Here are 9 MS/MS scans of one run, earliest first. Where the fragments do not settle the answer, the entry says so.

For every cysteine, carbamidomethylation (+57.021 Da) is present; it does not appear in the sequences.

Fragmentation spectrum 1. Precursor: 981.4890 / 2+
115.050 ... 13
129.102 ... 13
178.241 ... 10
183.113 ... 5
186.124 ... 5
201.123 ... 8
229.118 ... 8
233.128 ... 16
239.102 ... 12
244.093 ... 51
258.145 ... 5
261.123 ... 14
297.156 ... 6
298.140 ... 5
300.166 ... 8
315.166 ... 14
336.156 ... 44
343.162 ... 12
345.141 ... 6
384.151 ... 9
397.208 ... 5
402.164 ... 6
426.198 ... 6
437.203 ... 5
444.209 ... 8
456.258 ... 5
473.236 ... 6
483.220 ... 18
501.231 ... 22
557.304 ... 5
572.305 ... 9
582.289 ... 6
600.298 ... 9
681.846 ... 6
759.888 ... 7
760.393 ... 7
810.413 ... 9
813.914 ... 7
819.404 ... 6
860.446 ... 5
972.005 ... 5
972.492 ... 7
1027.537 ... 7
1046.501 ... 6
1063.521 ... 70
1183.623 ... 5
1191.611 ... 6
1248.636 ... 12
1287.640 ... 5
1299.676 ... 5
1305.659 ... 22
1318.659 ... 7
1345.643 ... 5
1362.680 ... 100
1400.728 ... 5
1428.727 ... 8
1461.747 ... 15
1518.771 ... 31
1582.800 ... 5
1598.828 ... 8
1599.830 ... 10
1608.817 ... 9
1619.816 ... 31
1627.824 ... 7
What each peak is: 239.102: y(2)+, 336.156: y(3)+, 437.203: y(4)+, 819.404: y(7)+, 1063.521: y(9)+, 1191.611: y(10)+, 1248.636: y(11)+, 1305.659: y(12)+, 1362.680: y(13)+, 681.846: y(13)++, 1461.747: y(14)+, 1518.771: y(15)+, 759.888: y(15)++, 1619.816: y(16)+, 810.413: y(16)++, 115.050: b(2)+, 244.093: b(3)+, 343.162: b(4)+, 444.209: b(5)+, 501.231: b(6)+, 600.298: b(7)+, 1299.676: b(14)+, 1428.727: b(15)+, 813.914: b(17)++, 1046.501: y(9)-NH3+, 1287.640: y(12)-H2O+, 1345.643: y(13)-NH3+, 426.198: b(5)-H2O+, 483.220: b(6)-H2O+, 582.289: b(7)-H2O+, 1608.817: b(17)-H2O+, 315.166: a(4)+, 473.236: a(6)+, 572.305: a(7)+, 1400.728: a(15)+, 972.492: p-H2O++, 183.113: internal VT-H2O, 186.124: internal GK, 201.123: internal VT, 229.118: internal EV, 233.128: internal PY-CO, 258.145: internal VTG, 261.123: internal PY, 300.166: internal GGGK, 760.393: y(15)++ isotope
Candidate: GGEVTGVGGGKPFREPTPYG
Confidence in the match: confident, 99%
Calculated monoisotopic mass: 1960.9643 Da | Error: -0.4 ppm | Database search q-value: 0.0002 | Measured neutral mass: 1960.963 Da | Termini: one end was not made by the enzyme

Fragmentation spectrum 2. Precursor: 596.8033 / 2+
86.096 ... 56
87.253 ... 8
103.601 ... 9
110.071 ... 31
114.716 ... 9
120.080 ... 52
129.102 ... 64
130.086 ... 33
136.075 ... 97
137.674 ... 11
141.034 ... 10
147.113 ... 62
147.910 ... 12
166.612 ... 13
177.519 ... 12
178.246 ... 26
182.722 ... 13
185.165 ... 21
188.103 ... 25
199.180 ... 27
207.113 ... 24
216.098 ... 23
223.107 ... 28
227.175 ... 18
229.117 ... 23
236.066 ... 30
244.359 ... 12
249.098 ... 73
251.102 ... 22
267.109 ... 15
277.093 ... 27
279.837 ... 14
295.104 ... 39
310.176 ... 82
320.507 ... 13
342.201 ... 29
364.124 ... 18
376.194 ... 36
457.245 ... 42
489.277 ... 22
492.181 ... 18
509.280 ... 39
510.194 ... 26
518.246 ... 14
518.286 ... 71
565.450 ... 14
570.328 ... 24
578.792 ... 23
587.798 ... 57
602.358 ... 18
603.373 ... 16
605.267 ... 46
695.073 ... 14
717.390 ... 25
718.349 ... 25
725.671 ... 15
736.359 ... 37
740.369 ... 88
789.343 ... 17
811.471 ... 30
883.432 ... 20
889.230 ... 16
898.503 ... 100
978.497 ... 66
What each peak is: 147.113: y(1)+, 310.176: y(2)+, 457.245: y(3)+, 570.328: y(4)+, 811.471: y(7)+, 898.503: y(8)+, 518.286: y(9)++, 295.104: b(2)+, 510.194: b(5)+, 736.359: b(7)+, 883.432: b(8)+, 129.102: y(1)-H2O+, 130.086: y(1)-NH3+, 509.280: y(9)-H2O++, 277.093: b(2)-H2O+, 364.124: b(3)-H2O+, 492.181: b(5)-H2O+, 605.267: b(6)-H2O+, 718.349: b(7)-H2O+, 267.109: a(2)+, 587.798: p-H2O++, 199.180: internal IL-CO, 216.098: internal SGA, 227.175: internal IL, 86.096: imm L/I, 110.071: imm H, 120.080: imm F, 136.075: imm Y
Candidate: [Acetyl]-DHSGAILFYK
Confidence in the match: leaning, 80%
Measured neutral mass: 1191.592 Da

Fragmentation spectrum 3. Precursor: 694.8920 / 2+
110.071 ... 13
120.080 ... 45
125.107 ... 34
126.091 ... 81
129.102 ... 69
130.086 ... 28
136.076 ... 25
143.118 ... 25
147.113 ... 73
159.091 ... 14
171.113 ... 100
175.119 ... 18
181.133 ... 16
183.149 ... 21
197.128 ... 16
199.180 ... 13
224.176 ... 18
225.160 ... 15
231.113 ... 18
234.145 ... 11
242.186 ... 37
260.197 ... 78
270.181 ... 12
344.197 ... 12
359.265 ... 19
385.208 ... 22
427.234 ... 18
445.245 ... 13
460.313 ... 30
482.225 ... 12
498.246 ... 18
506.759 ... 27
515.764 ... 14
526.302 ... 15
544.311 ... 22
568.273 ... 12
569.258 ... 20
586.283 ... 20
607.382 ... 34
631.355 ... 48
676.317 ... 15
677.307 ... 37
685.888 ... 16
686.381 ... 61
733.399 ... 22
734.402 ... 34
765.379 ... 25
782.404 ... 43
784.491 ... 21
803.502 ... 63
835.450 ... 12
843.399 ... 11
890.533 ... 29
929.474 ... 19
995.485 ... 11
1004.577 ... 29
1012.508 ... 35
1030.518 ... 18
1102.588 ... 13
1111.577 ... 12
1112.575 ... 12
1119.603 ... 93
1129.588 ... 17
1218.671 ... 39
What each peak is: 147.113: y(1)+, 260.197: y(2)+, 359.265: y(3)+, 460.313: y(4)+, 607.382: y(5)+, 803.502: y(7)+, 890.533: y(8)+, 1004.577: y(9)+, 1119.603: y(10)+, 1218.671: y(11)+, 171.113: b(1)+, 270.181: b(2)+, 385.208: b(3)+, 586.283: b(5)+, 782.404: b(7)+, 929.474: b(8)+, 1030.518: b(9)+, 515.764: b(9)++, 1129.588: b(10)+, 129.102: y(1)-H2O+, 130.086: y(1)-NH3+, 482.225: b(4)-NH3+, 568.273: b(5)-H2O+, 569.258: b(5)-NH3+, 765.379: b(7)-NH3+, 1012.508: b(9)-H2O+, 506.759: b(9)-H2O++, 1111.577: b(10)-H2O+, 143.118: a(1)+, 242.186: a(2)+, 685.888: p-H2O++, 686.381: p-NH3++, 197.128: internal PV, 344.197: internal PVF, 445.245: internal PVFT, 544.311: internal PVFTV, 120.080: imm F, 1112.575: b(10)-H2O+ isotope
Candidate: [Acetyl]-KVDNSPVFTVIK
Confidence in the match: fairly confident, 90%
Calculated monoisotopic mass: 1387.7711 Da | Error: -1.2 ppm | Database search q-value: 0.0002 | Measured neutral mass: 1387.769 Da

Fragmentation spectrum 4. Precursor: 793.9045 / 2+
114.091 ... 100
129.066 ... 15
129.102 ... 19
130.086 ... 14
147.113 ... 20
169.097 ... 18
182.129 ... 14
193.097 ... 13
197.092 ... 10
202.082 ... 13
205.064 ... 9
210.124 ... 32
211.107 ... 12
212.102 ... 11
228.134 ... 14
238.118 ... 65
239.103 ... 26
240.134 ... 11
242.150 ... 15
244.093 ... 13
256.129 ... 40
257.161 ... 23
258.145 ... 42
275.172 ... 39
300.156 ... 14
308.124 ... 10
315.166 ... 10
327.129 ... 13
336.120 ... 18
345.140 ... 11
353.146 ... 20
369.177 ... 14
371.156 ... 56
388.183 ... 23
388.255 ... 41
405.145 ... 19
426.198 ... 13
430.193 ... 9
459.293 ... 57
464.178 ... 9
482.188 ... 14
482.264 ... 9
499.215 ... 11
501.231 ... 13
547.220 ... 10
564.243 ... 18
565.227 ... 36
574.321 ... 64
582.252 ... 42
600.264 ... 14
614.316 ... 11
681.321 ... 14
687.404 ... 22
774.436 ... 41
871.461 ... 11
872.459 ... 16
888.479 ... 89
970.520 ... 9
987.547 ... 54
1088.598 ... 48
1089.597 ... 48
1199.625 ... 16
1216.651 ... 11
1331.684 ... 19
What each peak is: 147.113: y(1)+, 275.172: y(2)+, 388.255: y(3)+, 459.293: y(4)+, 574.321: y(5)+, 687.404: y(6)+, 774.436: y(7)+, 888.479: y(8)+, 987.547: y(9)+, 1088.598: y(10)+, 1216.651: y(11)+, 1331.684: y(12)+, 256.129: b(2)+, 371.156: b(3)+, 499.215: b(4)+, 600.264: b(5)+, 129.102: y(1)-H2O+, 130.086: y(1)-NH3+, 257.161: y(2)-H2O+, 258.145: y(2)-NH3+, 970.520: y(9)-NH3+, 1199.625: y(11)-NH3+, 238.118: b(2)-H2O+, 239.103: b(2)-NH3+, 353.146: b(3)-H2O+, 482.188: b(4)-NH3+, 582.252: b(5)-H2O+, 681.321: b(6)-H2O+, 114.091: a(1)+, 228.134: a(2)+, 202.082: internal NS, 242.150: internal LQ, 244.093: internal DQ, 300.156: internal IDA, 315.166: internal TVN, 327.129: internal DQT-H2O, 345.140: internal DQT, 430.193: internal NSID, 1089.597: y(10)+ isotope
Candidate: [Acetyl]-VNDQTVNSIDALQK
Confidence in the match: tentative, 40%
Measured neutral mass: 1585.794 Da

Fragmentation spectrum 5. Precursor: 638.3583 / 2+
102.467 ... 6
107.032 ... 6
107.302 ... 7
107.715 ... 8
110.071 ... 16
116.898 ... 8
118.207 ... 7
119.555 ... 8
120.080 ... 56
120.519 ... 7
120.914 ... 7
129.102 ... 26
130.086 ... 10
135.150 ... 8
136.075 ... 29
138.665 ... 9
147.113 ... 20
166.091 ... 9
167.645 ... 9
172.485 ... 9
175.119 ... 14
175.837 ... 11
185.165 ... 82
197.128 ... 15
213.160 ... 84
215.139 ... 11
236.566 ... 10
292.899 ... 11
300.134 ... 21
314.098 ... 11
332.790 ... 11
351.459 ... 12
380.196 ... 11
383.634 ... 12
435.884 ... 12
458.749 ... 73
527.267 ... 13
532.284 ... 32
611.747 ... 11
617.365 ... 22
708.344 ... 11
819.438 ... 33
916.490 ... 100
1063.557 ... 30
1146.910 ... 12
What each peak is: 147.113: y(1)+, 617.365: y(6)+, 819.438: y(7)+, 916.490: y(8)+, 458.749: y(8)++, 1063.557: y(9)+, 532.284: y(9)++, 213.160: b(2)+, 129.102: y(1)-H2O+, 130.086: y(1)-NH3+, 185.165: a(2)+, 300.134: internal PW[Oxidation], 120.080: imm F
Candidate: VIFPW[Oxidation]LNVSGK
Confidence in the match: leaning, 75%
Measured neutral mass: 1274.702 Da

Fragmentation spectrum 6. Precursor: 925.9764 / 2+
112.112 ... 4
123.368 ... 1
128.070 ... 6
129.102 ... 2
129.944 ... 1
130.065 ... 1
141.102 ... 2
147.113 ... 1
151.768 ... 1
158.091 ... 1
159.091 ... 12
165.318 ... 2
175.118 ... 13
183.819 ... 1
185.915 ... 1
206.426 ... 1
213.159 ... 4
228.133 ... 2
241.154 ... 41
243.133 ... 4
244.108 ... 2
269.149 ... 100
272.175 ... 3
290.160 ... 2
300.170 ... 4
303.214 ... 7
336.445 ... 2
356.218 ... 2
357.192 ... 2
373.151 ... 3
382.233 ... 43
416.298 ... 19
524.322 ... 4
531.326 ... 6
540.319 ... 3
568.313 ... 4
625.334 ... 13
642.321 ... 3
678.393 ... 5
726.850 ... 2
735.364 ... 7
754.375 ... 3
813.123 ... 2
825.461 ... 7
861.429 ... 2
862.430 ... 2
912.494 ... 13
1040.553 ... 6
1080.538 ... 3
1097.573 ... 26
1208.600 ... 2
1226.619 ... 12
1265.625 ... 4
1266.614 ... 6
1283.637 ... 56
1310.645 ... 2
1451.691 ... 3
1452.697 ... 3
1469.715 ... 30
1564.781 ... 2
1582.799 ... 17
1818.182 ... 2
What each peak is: 175.118: y(1)+, 303.214: y(2)+, 416.298: y(3)+, 531.326: y(4)+, 678.393: y(5)+, 825.461: y(6)+, 912.494: y(7)+, 1040.553: y(8)+, 1097.573: y(9)+, 1226.619: y(10)+, 1283.637: y(11)+, 642.321: y(11)++, 1469.715: y(12)+, 735.364: y(12)++, 1582.799: y(13)+, 269.149: b(2)+, 382.233: b(3)+, 568.313: b(4)+, 625.334: b(5)+, 754.375: b(6)+, 158.091: y(1)-NH3+, 1080.538: y(9)-NH3+, 1208.600: y(10)-H2O+, 1265.625: y(11)-H2O+, 1266.614: y(11)-NH3+, 1452.697: y(12)-NH3+, 726.850: y(12)-NH3++, 1564.781: y(13)-H2O+, 112.112: a(1)+, 241.154: a(2)+, 540.319: a(4)+, 243.133: internal EL, 244.108: internal WG, 272.175: internal LW-CO, 300.170: internal LW, 357.192: internal LWG, 373.151: internal WGE, 159.091: imm W
Candidate: [Delta:H(2)C(2)]-IELWGEGQSFFDIKR
Confidence in the match: fairly confident, 90%
Calculated monoisotopic mass: 1849.9363 Da | Error: +1.1 ppm | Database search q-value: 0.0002 | Measured neutral mass: 1849.938 Da

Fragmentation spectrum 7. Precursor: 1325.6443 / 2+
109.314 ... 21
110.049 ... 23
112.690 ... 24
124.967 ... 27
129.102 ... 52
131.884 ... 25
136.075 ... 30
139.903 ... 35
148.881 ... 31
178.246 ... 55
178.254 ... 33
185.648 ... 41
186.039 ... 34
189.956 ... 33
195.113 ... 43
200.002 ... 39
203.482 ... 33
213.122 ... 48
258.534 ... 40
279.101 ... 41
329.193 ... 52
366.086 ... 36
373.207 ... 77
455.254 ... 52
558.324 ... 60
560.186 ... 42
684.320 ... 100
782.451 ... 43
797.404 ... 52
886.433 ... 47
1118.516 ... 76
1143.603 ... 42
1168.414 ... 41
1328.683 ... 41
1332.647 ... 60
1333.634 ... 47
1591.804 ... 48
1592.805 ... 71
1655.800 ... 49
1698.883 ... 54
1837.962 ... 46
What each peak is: 373.207: y(3)+, 1118.516: y(10)+, 1332.647: y(12)+, 213.122: b(2)+, 455.254: b(4)+, 684.320: b(6)+, 797.404: b(7)+, 129.102: y(1)-H2O+, 195.113: b(2)-H2O+, 136.075: imm Y
Candidate: [Delta:H(2)C(2)]-VSLENDLTGSYITIGCELATNPEK
Confidence in the match: tentative, 40%
Measured neutral mass: 2649.274 Da

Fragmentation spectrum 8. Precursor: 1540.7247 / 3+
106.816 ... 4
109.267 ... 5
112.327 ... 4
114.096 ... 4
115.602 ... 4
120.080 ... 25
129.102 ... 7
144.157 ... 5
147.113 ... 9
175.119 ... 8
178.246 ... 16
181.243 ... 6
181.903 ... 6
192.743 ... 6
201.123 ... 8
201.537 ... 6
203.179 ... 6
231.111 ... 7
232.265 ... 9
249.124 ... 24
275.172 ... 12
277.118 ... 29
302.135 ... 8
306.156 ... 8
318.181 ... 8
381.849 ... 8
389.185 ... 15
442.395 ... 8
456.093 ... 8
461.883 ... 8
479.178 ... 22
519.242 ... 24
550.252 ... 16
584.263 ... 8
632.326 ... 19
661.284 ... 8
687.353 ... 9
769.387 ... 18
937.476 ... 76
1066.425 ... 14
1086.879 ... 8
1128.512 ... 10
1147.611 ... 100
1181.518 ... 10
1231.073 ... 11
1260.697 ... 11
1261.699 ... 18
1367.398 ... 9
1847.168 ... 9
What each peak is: 147.113: y(1)+, 275.172: y(2)+, 519.242: y(4)+, 632.326: y(5)+, 769.387: y(6)+, 937.476: y(8)+, 1147.611: y(10)+, 1260.697: y(11)+, 277.118: b(2)+, 479.178: b(4)+, 1066.425: b(9)+, 129.102: y(1)-H2O+, 661.284: b(6)-H2O+, 249.124: a(2)+, 201.123: internal VT, 302.135: internal SDV, 306.156: internal PAH, 318.181: internal GFI, 389.185: internal IM[Oxidation]Q, 120.080: imm F, 1261.699: y(11)+ isotope
Candidate: FESDVTEEELLACVDKLNNDDDVDGFIM[Oxidation]QLPLPAHIDEQK at M+2
Confidence in the match: fairly confident, 85%
Calculated monoisotopic mass: 4617.1415 Da | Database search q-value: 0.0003 | Measured neutral mass: 4619.152 Da (M+2 peak)

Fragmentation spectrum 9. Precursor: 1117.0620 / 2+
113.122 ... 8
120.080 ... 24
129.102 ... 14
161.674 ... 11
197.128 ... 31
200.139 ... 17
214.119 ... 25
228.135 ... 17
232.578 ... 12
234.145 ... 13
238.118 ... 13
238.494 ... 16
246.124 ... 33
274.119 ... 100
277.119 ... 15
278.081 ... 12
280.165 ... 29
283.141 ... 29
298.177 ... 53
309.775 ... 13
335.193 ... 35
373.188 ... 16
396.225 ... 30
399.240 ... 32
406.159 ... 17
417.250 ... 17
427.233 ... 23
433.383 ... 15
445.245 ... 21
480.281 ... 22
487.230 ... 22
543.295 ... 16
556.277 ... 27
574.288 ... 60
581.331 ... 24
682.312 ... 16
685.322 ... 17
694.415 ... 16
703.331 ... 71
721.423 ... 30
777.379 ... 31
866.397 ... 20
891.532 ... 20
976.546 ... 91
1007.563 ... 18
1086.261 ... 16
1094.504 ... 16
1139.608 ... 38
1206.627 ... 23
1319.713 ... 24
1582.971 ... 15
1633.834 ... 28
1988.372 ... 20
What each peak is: 234.145: y(2)+, 335.193: y(3)+, 581.331: y(5)+, 694.415: y(6)+, 976.546: y(9)+, 1139.608: y(10)+, 197.128: b(2)+, 298.177: b(3)+, 445.245: b(4)+, 574.288: b(5)+, 703.331: b(6)+, 866.397: b(7)+, 1094.504: b(9)+, 129.102: y(1)-H2O+, 280.165: b(3)-H2O+, 427.233: b(4)-H2O+, 556.277: b(5)-H2O+, 685.322: b(6)-H2O+, 417.250: a(4)+, 200.139: internal NL-CO, 228.135: internal NL, 277.119: internal FE, 283.141: internal PAN, 396.225: internal PANL, 406.159: internal FEE, 543.295: internal PANLF, 120.080: imm F
Candidate: [Delta:H(2)C(2)]-LGTFEEYEVYPANLFVTSK
Confidence in the match: fairly confident, 90%
Calculated monoisotopic mass: 2232.0991 Da | Error: +4.7 ppm | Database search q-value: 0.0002 | Measured neutral mass: 2232.109 Da

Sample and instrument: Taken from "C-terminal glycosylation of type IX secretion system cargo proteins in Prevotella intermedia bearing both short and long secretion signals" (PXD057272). This one is from Prevotella intermedia ATCC 25611 = DSM 20706. Conditions of this sample: strain: ATCC 25611; medium: brain-heart infusion and tryptic soy broth with hemin, vitamin K and cysteine; time: 24 h growth. Digestion was done with trypsin. Source instrument: Orbitrap Fusion Lumos.